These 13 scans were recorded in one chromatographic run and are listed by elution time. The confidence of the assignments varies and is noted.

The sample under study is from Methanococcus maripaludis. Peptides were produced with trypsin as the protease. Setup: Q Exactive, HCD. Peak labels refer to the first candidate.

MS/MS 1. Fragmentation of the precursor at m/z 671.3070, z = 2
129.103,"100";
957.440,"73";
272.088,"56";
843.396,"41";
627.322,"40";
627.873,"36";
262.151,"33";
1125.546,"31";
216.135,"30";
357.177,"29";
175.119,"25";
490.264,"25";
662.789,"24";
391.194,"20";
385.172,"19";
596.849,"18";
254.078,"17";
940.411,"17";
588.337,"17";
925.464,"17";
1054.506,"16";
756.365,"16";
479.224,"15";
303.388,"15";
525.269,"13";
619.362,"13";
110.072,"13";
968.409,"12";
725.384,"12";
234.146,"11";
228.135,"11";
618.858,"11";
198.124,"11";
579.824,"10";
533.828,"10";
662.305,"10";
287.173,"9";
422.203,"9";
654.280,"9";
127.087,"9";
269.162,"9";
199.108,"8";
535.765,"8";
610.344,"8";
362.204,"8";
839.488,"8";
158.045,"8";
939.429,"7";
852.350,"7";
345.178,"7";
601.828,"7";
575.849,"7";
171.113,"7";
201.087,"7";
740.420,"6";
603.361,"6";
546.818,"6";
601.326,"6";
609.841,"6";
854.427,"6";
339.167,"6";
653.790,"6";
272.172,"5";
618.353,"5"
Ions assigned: 175.119 y1 +R | 262.151 y2 +S | 391.194 y3 +E | 490.264 y4 +V | 627.322 y5 +H | 756.365 y6 +E | 843.396 y7 +S | 422.203 y7 2+ | 957.440 y8 +N | 479.224 y8 2+ | 535.765 y9 2+ +I | 158.045 b1 +(+27.99)-E | 272.088 b2 +N | 385.172 b3 +I | 852.350 b7 | 939.429 y8-H2O | 940.411 y8-NH3 | 254.078 b2-H2O | 357.177 a3 | 662.305 precursor-H2O 2+ | 662.789 precursor-NH3 2+ | 228.135 int. NI | 110.072 imm. H
Suggested sequence: (+27.99)-ENINSEHVESR
Estimated confidence: highly likely, 90%
Mods: formylation on the N-terminus; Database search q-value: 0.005; Order not shown by the fragments: none

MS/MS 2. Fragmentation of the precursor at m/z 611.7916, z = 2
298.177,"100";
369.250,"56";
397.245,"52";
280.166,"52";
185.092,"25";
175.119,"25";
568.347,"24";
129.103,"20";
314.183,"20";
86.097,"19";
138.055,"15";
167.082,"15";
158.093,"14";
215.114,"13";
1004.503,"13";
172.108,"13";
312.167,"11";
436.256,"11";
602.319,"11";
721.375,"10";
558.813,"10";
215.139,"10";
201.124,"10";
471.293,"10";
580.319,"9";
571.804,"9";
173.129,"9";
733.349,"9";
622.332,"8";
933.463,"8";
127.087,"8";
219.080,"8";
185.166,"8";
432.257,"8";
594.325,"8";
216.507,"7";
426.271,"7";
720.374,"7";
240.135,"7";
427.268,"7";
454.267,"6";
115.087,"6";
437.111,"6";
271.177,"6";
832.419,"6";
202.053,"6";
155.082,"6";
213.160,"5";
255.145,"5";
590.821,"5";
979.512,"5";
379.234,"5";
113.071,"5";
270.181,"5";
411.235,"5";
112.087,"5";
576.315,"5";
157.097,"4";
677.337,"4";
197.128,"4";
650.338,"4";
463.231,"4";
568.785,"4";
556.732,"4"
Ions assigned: 175.119 y1 +R | 733.349 y7 | 832.419 y8 +V | 933.463 y9 +T | 1004.503 y10 +A | 219.080 b2 +AM(+15.99) | 158.093 y1-NH3 | 215.114 y2-NH3 | 155.082 b2-CH4SO | 86.097 imm. L/I | 112.087 imm. R-NH3
Suggested sequence: AM(+15.99)ATVDELSGGR
Estimated confidence: more likely than not, 80%

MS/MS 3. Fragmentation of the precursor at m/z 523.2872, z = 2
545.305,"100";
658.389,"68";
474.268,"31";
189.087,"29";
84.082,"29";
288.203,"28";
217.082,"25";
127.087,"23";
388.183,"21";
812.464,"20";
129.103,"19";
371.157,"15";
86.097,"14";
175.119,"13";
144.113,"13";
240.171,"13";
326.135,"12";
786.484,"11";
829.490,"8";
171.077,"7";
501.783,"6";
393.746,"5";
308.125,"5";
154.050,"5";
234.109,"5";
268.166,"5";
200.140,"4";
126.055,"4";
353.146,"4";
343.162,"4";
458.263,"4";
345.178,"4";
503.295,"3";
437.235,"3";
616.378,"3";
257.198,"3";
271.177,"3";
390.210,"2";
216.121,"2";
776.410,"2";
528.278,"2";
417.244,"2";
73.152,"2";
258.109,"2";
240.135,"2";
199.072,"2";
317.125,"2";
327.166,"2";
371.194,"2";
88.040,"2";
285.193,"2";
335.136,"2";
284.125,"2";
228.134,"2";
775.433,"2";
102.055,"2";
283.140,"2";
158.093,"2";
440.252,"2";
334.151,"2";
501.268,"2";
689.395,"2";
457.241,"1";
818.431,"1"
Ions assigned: 175.119 y1 +R | 288.203 y2 +L | 417.244 y3 +E | 474.268 y4 +G | 545.305 y5 +A | 658.389 y6 +I | 829.490 y7 +K(+43.01) | 217.082 b2 +SE | 388.183 b3 +K(+43.01) | 501.268 b4 +I | 158.093 y1-NH3 | 271.177 y2-NH3 | 457.241 y4-NH3 | 528.278 y5-NH3 | 812.464 y7-NH3 | 199.072 b2-H2O | 371.157 b3-NH3 | 189.087 a2 | 257.198 int. K(+43.01)I-CO | 258.109 int. AGE | 285.193 int. K(+43.01)I | 371.194 int. IAGE | 86.097 imm. L/I | 102.055 imm. E
Suggested sequence: SEK(+43.01)IAGELR
Estimated confidence: highly likely, 85%
Mods: carbamylation on K3; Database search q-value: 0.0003; Order not shown by the fragments: S1-E2

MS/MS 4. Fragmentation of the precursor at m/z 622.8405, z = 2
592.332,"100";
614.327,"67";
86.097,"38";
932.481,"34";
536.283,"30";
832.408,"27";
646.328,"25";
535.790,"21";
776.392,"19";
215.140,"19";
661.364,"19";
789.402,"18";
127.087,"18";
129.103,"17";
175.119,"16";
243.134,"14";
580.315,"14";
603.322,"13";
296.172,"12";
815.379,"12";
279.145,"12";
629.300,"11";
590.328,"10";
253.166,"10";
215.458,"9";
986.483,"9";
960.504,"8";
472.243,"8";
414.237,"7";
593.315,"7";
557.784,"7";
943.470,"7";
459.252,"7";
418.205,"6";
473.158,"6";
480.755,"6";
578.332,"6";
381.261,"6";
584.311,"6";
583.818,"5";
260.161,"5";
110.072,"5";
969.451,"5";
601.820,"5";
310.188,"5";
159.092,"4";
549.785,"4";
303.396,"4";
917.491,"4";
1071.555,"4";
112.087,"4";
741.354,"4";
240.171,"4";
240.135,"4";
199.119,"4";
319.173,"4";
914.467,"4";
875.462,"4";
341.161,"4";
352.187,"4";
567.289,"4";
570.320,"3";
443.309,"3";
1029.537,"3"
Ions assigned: 175.119 y1 +R | 319.173 y3 +SG | 590.328 y6 +GTL | 661.364 y7 +A | 776.392 y8 +D | 875.462 y9 +V | 932.481 y10 +G | 584.311 b5 | 535.790 b11 2+ | 914.467 y10-H2O | 1071.555 y11-NH3 | 536.283 y11-NH3 2+ | 296.172 b2-NH3 | 567.289 b5-NH3 | 129.103 a1 | 614.327 precursor-NH3 2+ | 86.097 imm. L/I | 112.087 imm. R-NH3
Suggested sequence: (+43.01)-LRGVDAGTLSGR
Estimated confidence: highly likely, 85%
Mods: carbamylation on the N-terminus; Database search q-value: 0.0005; Order not shown by the fragments: L1-R2, G7-L9, S10-G11

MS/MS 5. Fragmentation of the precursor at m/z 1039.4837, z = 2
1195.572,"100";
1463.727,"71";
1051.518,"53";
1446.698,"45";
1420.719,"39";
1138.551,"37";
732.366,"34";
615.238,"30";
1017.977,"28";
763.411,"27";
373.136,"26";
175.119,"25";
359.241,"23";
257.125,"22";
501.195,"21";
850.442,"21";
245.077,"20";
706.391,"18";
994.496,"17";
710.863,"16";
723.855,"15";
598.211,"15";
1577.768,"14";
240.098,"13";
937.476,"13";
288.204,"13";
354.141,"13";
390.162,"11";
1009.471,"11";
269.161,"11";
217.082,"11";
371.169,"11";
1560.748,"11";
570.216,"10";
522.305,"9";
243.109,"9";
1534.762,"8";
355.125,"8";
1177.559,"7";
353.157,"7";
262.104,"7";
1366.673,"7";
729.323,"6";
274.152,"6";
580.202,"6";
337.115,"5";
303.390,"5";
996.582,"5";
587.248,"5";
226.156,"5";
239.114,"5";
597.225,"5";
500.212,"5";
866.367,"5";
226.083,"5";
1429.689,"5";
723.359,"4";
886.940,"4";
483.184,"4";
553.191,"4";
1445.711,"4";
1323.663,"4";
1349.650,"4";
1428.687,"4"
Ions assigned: 175.119 y1 +R | 288.204 y2 +I | 359.241 y3 +A | 522.305 y4 +Y | 706.391 y6 +PS | 763.411 y7 +G | 850.442 y8 +S | 937.476 y9 +S | 994.496 y10 +G | 1051.518 y11 +G | 1138.551 y12 +S | 1195.572 y13 +G | 1366.673 y14 +K(+43.01) | 1463.727 y15 +P | 732.366 y15 2+ | 1577.768 y16 +N | 245.077 b2 +DE | 373.136 b3 +Q | 501.195 b4 +Q | 615.238 b5 +N | 1177.559 y13-H2O | 1349.650 y14-NH3 | 1445.711 y15-H2O | 1446.698 y15-NH3 | 723.359 y15-H2O 2+ | 723.855 y15-NH3 2+ | 1560.748 y16-NH3 | 355.125 b3-H2O | 483.184 b4-H2O | 597.225 b5-H2O | 598.211 b5-NH3 | 866.367 b7-NH3 | 217.082 a2 | 243.109 int. QN | 257.125 int. QQ | 269.161 int. PK(+43.01) | 371.169 int. QQN | 500.212 int. EQQN
Suggested sequence: DEQQNPK(+43.01)GSGGSSGPSYAIR
Estimated confidence: highly likely, 90%
Mods: carbamylation on K7; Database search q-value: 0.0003; Order not shown by the fragments: D1-E2, P15-S16

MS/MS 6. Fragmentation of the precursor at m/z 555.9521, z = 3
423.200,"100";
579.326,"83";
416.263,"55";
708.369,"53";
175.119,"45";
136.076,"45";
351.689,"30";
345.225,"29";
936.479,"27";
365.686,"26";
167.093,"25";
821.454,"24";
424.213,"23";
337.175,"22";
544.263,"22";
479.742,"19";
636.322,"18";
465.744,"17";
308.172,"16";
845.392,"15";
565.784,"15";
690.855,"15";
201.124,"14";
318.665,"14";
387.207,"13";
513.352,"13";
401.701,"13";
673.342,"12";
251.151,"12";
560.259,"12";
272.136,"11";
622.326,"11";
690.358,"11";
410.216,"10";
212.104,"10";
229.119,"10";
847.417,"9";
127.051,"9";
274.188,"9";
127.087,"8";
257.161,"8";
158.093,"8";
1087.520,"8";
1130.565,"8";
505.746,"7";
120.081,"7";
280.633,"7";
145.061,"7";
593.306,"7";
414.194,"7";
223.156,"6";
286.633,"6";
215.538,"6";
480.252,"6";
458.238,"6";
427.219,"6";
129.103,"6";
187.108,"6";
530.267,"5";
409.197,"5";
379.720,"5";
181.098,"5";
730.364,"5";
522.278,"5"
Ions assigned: 175.119 y1 +R | 274.188 y2 +V | 345.225 y3 +A | 416.263 y4 +A | 579.326 y5 +Y | 708.369 y6 +E | 821.454 y7 +L | 936.479 y8 +D | 1130.565 y9 +H(+57.02) | 565.784 y9 2+ | 622.326 y10 2+ +L | 690.855 y11 2+ +H | 423.200 b4 | 212.104 b4 2+ | 730.364 b6 +LH(+57.02) | 365.686 b6 2+ | 845.392 b7 +D | 479.742 b8 2+ +L | 1087.520 b9 +E | 544.263 b9 2+ | 158.093 y1-NH3 | 257.161 y2-NH3 | 690.358 y6-H2O | 414.194 b7-H2O 2+ | 145.061 a2 | 201.124 int. DI-CO | 223.156 int. IH-CO | 229.119 int. DI | 251.151 int. IH | 308.172 int. LH(+57.02) | 560.259 int. HLH(+57.02)D | 136.076 imm. Y
Suggested sequence: GDIHLH(+57.02)DLEYAAVR
Estimated confidence: highly likely, 90%
Mods: carbamidomethylation on H6; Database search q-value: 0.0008; Order not shown by the fragments: G1-I3

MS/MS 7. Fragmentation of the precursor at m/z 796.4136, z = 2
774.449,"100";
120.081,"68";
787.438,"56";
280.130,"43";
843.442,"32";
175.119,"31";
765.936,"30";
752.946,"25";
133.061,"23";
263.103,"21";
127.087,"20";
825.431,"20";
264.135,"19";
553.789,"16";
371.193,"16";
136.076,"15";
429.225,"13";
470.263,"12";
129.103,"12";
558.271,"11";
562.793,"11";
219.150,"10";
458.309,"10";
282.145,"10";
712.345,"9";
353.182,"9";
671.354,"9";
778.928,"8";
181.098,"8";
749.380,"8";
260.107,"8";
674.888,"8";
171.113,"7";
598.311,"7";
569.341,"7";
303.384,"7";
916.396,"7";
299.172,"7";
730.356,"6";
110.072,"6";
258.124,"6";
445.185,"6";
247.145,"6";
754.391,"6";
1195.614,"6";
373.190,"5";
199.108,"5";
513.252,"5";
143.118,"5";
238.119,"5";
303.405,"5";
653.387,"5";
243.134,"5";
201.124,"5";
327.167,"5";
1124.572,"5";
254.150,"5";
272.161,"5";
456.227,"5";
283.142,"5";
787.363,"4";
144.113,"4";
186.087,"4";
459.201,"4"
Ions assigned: 133.061 y1 +N | 280.130 y2 +F | 749.380 y7 | 171.113 b2 +IG | 299.172 b3 +Q | 459.201 b4 +C(+57.02) | 558.271 b5 +V | 671.354 b6 +L | 843.442 b8 +TA | 263.103 y2-NH3 | 282.145 b3-NH3 | 754.391 b7-H2O | 825.431 b8-H2O | 1124.572 b11-H2O | 1195.614 b12-H2O | 143.118 a2 | 254.150 int. TAV-H2O | 272.161 int. TAV | 371.193 int. TAPT | 373.190 int. C(+57.02)VL | 445.185 int. GQC(+57.02)V | 470.263 int. PTTAV | 120.081 imm. F
Suggested sequence: IGQC(+57.02)VLTAPTTAVFN
Estimated confidence: almost certain, 99%
Mods: carbamidomethylation on C4; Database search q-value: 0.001; Peptide ends: one end was not made by the enzyme; Order not shown by the fragments: I1-G2, T7-A8, P9-V13

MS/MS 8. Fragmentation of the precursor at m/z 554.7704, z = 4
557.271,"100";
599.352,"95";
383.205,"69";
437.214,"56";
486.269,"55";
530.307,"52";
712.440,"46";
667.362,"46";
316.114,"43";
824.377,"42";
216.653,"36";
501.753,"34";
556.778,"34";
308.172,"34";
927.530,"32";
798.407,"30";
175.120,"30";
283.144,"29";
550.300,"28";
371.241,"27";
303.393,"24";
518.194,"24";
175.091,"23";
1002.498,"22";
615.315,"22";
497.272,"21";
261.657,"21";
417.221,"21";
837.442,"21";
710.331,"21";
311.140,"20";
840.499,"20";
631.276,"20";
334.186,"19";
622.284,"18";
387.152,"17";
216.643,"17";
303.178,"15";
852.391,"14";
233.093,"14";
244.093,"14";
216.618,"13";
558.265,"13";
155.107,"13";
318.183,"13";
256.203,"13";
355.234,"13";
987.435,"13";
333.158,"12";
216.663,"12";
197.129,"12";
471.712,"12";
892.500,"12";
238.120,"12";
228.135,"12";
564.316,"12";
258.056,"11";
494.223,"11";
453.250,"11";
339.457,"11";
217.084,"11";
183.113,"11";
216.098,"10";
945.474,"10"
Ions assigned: 175.120 y1 +R | 303.178 y2 +Q | 417.221 y3 +N | 530.307 y4 +L | 667.362 y5 +H | 334.186 y5 2+ | 798.407 y6 +M | 945.474 y7 +F | 1002.498 y8 +G | 501.753 y8 2+ | 615.315 y10 2+ +VQ | 308.172 b2 +IH(+57.02) | 437.214 b3 +E | 550.300 b4 +I | 710.331 b5 +C(+57.02) | 824.377 b6 +N | 987.435 b7 +Y | 494.223 b7 2+ | 557.271 y9-NH3 2+ | 333.158 int. QGF
Suggested sequence: IH(+57.02)EIC(+57.02)NYVQGFMHLNQR
Estimated confidence: about even, 40%
Could also be: (+57.02)-IHEIC(+57.02)NYVQGFMHLNQR [less likely, 35%]

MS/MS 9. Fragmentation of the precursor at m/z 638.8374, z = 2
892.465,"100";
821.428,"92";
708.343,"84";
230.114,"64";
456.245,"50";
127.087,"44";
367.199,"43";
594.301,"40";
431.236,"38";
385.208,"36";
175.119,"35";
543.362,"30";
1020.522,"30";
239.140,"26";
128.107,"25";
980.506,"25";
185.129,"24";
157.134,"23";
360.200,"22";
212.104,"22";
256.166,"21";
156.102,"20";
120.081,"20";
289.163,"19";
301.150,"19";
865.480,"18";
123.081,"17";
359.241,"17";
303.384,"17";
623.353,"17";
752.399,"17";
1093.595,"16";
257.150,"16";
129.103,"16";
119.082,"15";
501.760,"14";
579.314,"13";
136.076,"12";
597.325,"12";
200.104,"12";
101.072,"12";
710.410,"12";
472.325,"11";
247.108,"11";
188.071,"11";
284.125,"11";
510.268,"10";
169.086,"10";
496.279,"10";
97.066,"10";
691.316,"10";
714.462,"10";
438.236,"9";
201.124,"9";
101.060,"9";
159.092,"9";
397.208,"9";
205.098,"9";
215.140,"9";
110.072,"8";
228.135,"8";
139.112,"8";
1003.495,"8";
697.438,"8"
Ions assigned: 175.119 y1 +R | 289.163 y3 +GG | 360.200 y4 +A | 431.236 y5 +A | 594.301 y6 +Y | 708.343 y7 +N | 821.428 y8 +L | 892.465 y9 +A | 1020.522 y10 +Q | 156.102 b1 +(+42.01)-L | 257.150 b2 +T | 385.208 b3 +Q | 456.245 b4 +A | 691.316 y7-NH3 | 1003.495 y10-NH3 | 239.140 b2-H2O | 367.199 b3-H2O | 438.236 b4-H2O | 128.107 a1 | 157.134 int. AL-CO | 185.129 int. AL | 200.104 int. QA | 212.104 int. TQ-H2O | 228.135 int. LN | 230.114 int. TQ | 301.150 int. TQA | 101.072 imm. Q | 136.076 imm. Y
Suggested sequence: (+42.01)-LTQALNYAAGGR
Estimated confidence: highly likely, 90%
Mods: acetylation on the N-terminus; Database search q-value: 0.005; Order not shown by the fragments: none

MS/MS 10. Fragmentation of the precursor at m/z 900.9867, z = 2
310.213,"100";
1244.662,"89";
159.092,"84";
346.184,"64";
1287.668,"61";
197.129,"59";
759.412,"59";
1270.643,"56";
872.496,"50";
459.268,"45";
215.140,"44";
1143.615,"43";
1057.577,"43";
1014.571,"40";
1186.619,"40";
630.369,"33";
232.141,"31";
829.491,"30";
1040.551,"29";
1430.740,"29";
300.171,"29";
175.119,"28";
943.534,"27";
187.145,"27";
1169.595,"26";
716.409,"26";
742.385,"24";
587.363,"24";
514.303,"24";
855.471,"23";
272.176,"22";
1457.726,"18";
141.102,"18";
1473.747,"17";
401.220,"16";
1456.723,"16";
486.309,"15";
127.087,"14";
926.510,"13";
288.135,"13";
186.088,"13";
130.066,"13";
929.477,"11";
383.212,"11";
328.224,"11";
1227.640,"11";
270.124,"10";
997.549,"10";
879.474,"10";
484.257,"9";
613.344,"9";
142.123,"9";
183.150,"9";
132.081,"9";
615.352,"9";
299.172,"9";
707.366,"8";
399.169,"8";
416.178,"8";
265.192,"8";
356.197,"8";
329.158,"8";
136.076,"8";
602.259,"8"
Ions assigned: 175.119 y1 +R | 232.141 y2 +G | 346.184 y3 +N | 459.268 y4 +I | 630.369 y5 +K(+43.01) | 759.412 y6 +E | 872.496 y7 +I | 943.534 y8 +A | 1057.577 y9 +N | 1186.619 y10 +E | 1287.668 y11 +T | 1473.747 y12 +W | 215.140 b2 +LT | 328.224 b3 +L | 514.303 b4 +W | 615.352 b5 +T | 929.477 b8 +ENA | 329.158 y3-NH3 | 613.344 y5-NH3 | 742.385 y6-NH3 | 855.471 y7-NH3 | 926.510 y8-NH3 | 1040.551 y9-NH3 | 1169.595 y10-NH3 | 1270.643 y11-NH3 | 1456.723 y12-NH3 | 197.129 b2-H2O | 310.213 b3-H2O | 187.145 a2 | 486.309 a4 | 186.088 int. NA | 270.124 int. WT-H2O | 272.176 int. LW-CO | 288.135 int. WT | 299.172 int. NAI | 300.171 int. LW | 401.220 int. TLW | 416.178 int. TENA | 159.092 imm. W | 1457.726 y12-NH3 M+1
Suggested sequence: LTLWTENAIEK(+43.01)INGR
Estimated confidence: highly likely, 90%
Mods: carbamylation on K11; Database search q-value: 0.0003; Species: Methanococcus maripaludis; Order not shown by the fragments: L1-T2

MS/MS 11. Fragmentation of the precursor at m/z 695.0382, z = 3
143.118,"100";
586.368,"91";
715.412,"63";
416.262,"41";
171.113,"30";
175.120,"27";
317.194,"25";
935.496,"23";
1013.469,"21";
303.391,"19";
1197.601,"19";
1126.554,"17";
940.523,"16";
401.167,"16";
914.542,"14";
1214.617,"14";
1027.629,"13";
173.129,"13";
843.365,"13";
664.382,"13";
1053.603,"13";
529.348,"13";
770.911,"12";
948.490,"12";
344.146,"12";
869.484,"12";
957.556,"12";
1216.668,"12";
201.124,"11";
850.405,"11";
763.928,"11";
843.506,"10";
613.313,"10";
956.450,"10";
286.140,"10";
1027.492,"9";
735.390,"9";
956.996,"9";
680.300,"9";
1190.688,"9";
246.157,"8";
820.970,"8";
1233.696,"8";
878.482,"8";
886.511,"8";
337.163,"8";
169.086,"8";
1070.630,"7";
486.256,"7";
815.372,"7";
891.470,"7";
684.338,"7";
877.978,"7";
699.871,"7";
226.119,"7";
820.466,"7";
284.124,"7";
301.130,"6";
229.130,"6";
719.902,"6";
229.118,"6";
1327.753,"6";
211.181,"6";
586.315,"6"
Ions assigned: 175.120 y1 +R | 246.157 y2 +A | 317.194 y3 +A | 416.262 y4 +V | 529.348 y5 +I | 586.368 y6 +G | 715.412 y7 +E | 886.511 y8 +K(+43.01) | 957.556 y9 +A | 1070.630 y10 +L | 1233.696 y11 +Y | 956.996 y17 2+ | 171.113 b2 +GI | 286.140 b3 +D | 401.167 b4 +D | 850.405 b8 | 1013.469 b9 +Y | 1126.554 b10 +L | 1197.601 b11 +A | 229.130 y2-NH3 | 869.484 y8-NH3 | 940.523 y9-NH3 | 1053.603 y10-NH3 | 1216.668 y11-NH3 | 948.490 y17-NH3 2+ | 143.118 a2 | 201.124 int. ID-CO | 229.118 int. ID | 301.130 int. HY | 337.163 int. AQH | 344.146 int. IDD
Suggested sequence: GIDDLAQHYLAK(+43.01)EGIVAAR
Estimated confidence: highly likely, 90%
Mods: carbamylation on K12; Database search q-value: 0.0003; Order not shown by the fragments: G1-I2, L5-H8

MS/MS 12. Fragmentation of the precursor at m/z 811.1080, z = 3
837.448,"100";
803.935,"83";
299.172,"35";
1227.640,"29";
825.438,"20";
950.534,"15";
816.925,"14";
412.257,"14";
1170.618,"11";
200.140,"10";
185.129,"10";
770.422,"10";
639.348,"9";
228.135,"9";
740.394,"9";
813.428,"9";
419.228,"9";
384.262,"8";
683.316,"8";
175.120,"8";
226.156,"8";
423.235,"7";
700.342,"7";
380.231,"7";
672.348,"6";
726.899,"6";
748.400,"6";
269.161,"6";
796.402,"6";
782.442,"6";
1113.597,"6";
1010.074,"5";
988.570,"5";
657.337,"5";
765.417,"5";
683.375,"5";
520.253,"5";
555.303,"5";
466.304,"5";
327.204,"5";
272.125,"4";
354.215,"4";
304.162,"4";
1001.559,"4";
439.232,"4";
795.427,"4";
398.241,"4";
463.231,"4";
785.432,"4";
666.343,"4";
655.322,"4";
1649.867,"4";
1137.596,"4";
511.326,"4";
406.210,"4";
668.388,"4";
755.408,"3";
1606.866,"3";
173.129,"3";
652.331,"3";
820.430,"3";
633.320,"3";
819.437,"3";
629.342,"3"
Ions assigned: -
Suggested sequence: none found

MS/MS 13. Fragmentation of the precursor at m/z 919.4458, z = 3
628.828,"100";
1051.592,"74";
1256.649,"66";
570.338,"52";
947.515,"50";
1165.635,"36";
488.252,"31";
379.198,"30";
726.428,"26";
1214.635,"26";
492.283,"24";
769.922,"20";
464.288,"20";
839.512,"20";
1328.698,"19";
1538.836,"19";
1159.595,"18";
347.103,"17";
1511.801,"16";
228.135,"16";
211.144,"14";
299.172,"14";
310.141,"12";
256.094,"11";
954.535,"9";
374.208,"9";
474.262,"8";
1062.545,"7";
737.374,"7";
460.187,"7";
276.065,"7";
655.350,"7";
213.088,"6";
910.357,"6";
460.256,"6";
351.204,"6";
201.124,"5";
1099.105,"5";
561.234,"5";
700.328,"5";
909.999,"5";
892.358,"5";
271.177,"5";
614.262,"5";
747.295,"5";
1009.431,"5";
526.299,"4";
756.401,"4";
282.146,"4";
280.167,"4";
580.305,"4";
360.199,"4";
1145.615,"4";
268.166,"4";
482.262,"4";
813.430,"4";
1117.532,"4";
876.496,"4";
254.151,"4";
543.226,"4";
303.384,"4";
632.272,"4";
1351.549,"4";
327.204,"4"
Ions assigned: 737.374 y6 | 947.515 y8 +PI | 474.262 y8 2+ | 1062.545 y9 +D | 1159.595 y10 +P | 580.305 y10 2+ | 276.065 b2 +DC(+57.02) | 347.103 b3 +A | 460.187 b4 +L | 561.234 b5 +T | 632.272 b6 +A | 747.295 b7 +D | 910.357 b8 +Y | 1009.431 b9 +V | 543.226 b5-H2O | 614.262 b6-H2O | 892.358 b8-H2O | 1351.549 b13-H2O
Suggested sequence: DC(+57.02)ALTADYVDTGSIP(+15.99)PDPIMFQGVR picked at isotope +2
Estimated confidence: highly likely, 85%
Mods: carbamidomethylation on C2 and oxidation on P15; Order not shown by the fragments: D1-C2, D10-P15, P18-I19, M20-R25